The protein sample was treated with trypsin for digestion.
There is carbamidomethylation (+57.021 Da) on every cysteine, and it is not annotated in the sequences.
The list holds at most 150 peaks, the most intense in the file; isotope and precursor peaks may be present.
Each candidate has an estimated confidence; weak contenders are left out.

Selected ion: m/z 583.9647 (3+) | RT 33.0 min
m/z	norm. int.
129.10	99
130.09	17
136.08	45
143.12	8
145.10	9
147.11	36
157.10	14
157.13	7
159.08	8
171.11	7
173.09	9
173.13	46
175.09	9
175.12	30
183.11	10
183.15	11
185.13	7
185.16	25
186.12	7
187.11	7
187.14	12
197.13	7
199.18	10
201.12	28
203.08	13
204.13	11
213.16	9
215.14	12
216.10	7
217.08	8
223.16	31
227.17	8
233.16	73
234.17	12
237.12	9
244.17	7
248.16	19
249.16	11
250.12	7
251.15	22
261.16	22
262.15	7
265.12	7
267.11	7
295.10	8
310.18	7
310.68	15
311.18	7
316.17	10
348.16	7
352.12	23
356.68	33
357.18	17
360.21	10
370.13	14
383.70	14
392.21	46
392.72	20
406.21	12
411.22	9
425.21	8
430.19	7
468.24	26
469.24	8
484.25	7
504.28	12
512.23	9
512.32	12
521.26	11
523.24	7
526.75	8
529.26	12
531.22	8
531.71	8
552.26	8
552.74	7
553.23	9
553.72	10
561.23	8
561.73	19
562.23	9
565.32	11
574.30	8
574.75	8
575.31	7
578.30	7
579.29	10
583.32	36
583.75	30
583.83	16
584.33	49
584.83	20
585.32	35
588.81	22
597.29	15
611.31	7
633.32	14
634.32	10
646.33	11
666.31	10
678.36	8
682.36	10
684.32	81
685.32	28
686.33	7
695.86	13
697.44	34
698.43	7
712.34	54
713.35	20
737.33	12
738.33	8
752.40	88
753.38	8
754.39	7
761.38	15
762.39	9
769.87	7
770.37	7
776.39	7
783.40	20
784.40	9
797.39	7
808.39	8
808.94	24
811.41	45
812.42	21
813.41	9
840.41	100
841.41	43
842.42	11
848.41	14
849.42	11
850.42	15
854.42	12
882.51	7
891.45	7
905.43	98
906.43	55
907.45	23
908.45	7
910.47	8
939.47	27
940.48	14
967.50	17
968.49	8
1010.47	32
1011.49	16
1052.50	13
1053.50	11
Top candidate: SLIHNM(+15.99)VVGVSEGYTK
Confidence: high
Modifications: oxidation on M6; Formula: C76H124N20O25S; Monoisotopic mass: 1748.8767 Da; Precursor mass error: -2.5 ppm; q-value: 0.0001; Residues whose order the peaks leave open: S1-L2, I3-N5
Marked peaks:
y(1): 147.11
y(2): 248.16
y(3): 411.22
y(4): 468.24
y(5): 597.29
y(6): 684.32
y(8): 840.41
y(9): 939.47
b(2): 201.12
b(5): 565.32
b(6): 712.34
b(6)++: 356.68
b(7): 811.41
b(7)++: 406.21
b(8): 910.47
b(9): 967.50
b(9)++: 484.25
y(1)-H2O: 129.10
y(1)-NH3: 130.09
y(6)-H2O: 666.31
b(2)-H2O: 183.11
b(6)-NH3++: 348.16
b(12)-NH3++: 633.32
a(2): 173.13
p-NH3+++: 578.30
internal-IHNM(+15.99): 512.23
immonium Y: 136.08
b(6)++ iso1: 357.18
y(6) iso1: 685.32
y(6) iso2: 686.33
b(6) iso1: 713.35
b(7) iso1: 812.42
y(8) iso1: 841.41
y(8) iso2: 842.42
y(9) iso1: 940.48
b(9) iso1: 968.49